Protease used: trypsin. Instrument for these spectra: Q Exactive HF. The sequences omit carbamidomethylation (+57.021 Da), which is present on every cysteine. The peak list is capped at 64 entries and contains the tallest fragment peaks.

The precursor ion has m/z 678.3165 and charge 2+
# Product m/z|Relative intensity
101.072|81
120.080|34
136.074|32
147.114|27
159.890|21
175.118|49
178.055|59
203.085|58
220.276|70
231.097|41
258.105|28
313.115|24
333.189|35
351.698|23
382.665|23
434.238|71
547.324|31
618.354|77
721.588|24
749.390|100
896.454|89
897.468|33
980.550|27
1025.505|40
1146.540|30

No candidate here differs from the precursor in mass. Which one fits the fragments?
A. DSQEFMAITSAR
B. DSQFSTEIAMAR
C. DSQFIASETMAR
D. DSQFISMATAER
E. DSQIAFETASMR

DSQEFMAITSAR, option A. Matched ions (b and y): 8 for A, 2 for B, 2 for C, 2 for D and 2 for E.

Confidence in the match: very high
Peak labels: {"749.390": "y7", "896.454": "y8", "101.072": "Q immonium", "618.354": "y6", "434.238": "y4", "203.085": "int(MA)", "175.118": "y1", "1025.505": "y9", "333.189": "y3", "120.080": "F immonium", "547.324": "y5", "313.115": "b3-H2O"}